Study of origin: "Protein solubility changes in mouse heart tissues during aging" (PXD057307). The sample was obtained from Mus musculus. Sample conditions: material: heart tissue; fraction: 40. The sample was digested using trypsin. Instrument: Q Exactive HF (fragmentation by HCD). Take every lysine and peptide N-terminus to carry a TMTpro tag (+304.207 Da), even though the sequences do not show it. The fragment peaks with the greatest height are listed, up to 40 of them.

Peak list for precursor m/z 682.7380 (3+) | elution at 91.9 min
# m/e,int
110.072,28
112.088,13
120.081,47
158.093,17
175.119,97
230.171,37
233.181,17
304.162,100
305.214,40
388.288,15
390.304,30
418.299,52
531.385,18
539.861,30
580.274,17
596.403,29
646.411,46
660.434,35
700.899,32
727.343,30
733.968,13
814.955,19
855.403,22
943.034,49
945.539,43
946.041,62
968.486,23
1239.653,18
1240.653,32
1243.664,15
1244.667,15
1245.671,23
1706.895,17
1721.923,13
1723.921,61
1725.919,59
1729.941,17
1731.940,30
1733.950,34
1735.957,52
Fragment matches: y1+ +R at 175.119, y2+ +E at 304.162, y4+ +FE at 580.274, y5+ +F at 727.343, y6+ +Q at 855.403, y7+ +L at 968.486, y8++ +K at 700.899, y10++ +LD at 814.955, b1+ +I at 418.299, b2+ +L at 531.385, b3+ +D at 646.411, b4++ +K at 539.861, b5++ +L at 596.403, b6++ +Q at 660.434, b7++ +F at 733.968, y1-NH3+ at 158.093, a1+ at 390.304, imm(R-NH3) at 112.088, imm(F) at 120.081, tag ion at 305.214
Leading candidate: ILDKLQFFEER 0.99
Chemical formula: C83[13C]14H154N18[15N]4O25; Error: +5.6 ppm; Share of listed intensity explained: 53%; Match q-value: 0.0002; Protein: Striated muscle-specific serine/threonine-protein kinase (Speg, Q62407); Neutral mass: 2045.192 Da; Residues the ladder does not order: F8-E9